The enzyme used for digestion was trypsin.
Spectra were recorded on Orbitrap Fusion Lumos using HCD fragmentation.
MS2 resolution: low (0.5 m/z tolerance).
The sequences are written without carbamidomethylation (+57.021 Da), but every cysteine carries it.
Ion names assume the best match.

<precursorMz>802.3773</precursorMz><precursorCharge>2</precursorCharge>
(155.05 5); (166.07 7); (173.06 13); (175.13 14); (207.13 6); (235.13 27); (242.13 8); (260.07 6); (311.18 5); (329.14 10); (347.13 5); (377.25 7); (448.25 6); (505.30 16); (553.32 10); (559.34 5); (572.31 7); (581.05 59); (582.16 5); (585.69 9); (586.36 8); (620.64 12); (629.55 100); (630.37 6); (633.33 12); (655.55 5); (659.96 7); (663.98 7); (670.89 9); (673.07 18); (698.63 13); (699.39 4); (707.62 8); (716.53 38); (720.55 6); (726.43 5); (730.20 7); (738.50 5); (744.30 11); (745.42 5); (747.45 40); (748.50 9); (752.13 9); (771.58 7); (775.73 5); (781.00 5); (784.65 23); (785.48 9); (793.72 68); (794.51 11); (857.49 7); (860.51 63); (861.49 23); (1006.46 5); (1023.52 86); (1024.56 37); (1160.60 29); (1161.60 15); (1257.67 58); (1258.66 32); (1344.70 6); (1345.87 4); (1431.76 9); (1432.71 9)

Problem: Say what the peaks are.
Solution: b2-H2O (155.05), b2 (173.06), y1 (175.13), b3-H2O (242.13), b3 (260.07), b4-H2O (329.14), b4 (347.13), y3 (377.25), y4 (448.25), y5 (505.30), a6 (553.32), y10++ (581.05), y11++ (629.55), y6 (633.33), y12-H2O++ (663.98), y12++ (673.07), y13++ (716.53), b7-H2O (726.43), b7 (744.30), b7 isotope (745.42), y7 (747.45), y7 isotope (748.50), y14++ (752.13), prec-H2O++ (793.72), b8 (857.49), y8 (860.51), y8 isotope (861.49), y9-NH3 (1006.46), y9 (1023.52), y9 isotope (1024.56), y10 (1160.60), y10 isotope (1161.60), y11 (1257.67), y11 isotope (1258.66), y12 (1344.70), y12 isotope (1345.87), y13 (1431.76), y13 isotope (1432.71)

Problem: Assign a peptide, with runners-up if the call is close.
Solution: TASSPHYLNQGASDR
Estimated probability: 99%

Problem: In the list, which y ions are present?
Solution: y1, y3, y4, y5, y6, y7, y8, y9, y10, y11, y12, y13 and y14.

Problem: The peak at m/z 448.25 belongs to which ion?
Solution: Ion y4 is the peak at m/z 448.25: the last 4 residues (ASDR), charge 1+.

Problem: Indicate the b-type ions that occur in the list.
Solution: b2, b3, b4, b7 and b8.

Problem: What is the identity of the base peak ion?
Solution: It is y11++ at m/z 629.55: the last 11 residues (PHYLNQGASDR), charge 2+.